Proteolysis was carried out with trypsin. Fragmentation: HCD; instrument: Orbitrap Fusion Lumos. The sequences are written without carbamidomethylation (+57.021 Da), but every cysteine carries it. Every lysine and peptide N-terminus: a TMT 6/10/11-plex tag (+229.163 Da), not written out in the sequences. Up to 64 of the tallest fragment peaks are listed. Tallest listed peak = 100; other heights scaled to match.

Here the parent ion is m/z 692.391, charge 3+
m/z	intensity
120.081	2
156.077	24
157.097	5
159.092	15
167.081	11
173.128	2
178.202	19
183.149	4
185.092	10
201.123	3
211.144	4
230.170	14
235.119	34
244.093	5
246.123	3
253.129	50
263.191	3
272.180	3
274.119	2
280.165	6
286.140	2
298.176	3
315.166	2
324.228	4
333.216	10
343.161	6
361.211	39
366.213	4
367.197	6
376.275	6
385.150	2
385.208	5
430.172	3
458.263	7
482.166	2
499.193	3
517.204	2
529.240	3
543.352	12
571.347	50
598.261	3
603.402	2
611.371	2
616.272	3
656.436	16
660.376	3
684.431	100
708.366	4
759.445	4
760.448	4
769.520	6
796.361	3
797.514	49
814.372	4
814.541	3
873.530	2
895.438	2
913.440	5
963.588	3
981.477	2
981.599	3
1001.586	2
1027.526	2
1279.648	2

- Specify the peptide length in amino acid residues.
  The peptide is 17 residues long.

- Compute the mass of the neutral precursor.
  2074.151 Da, obtained as 3 × (m/z − 1.00728).

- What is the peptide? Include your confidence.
  MPILIPSLSWGGEVIPH (firm)

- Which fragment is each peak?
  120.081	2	?
156.077	24	y1
157.097	5	internal PS-CO
159.092	15	immonium W
167.081	11	internal PS-H2O
173.128	2	internal SL-CO
178.202	19	?
183.149	4	internal PI-CO
185.092	10	internal PS
201.123	3	internal SL
211.144	4	internal PI
230.170	14	tag ion
235.119	34	y2-H2O
244.093	5	internal GGE
246.123	3	internal SW-CO
253.129	50	y2
263.191	3	?
272.180	3	?
274.119	2	internal SW
280.165	6	internal IPS-H2O
286.140	2	internal GEV
298.176	3	internal IPS
315.166	2	?
324.228	4	internal PIL
333.216	10	a1
343.161	6	internal GGEV
361.211	39	b1
366.213	4	y3
367.197	6	?
376.275	6	?
385.150	2	?
385.208	5	internal PSLS
430.172	3	internal WGGE
458.263	7	b2
482.166	2	?
499.193	3	?
517.204	2	?
529.240	3	?
543.352	12	a3
571.347	50	b3
598.261	3	?
603.402	2	?
611.371	2	?
616.272	3	?
656.436	16	a4
660.376	3	?
684.431	100	b4
708.366	4	y7
759.445	4	?
760.448	4	?
769.520	6	a5
796.361	3	?
797.514	49	b5
814.372	4	?
814.541	3	?
873.530	2	?
895.438	2	?
913.440	5	?
963.588	3	b7-H2O
981.477	2	y9
981.599	3	b7
1001.586	2	?
1027.526	2	?
1279.648	2	?

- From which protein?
  Bile acid-CoA:amino acid N-acyltransferase (Baat, Q91X34), residues 377 to 393.

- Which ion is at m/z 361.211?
  That peak, m/z 361.211, is b1: the first residue (M), charge 1+.

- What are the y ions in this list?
  y1, y2, y3, y7 and y9.

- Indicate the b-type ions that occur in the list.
  b1, b2, b3, b4, b5 and b7.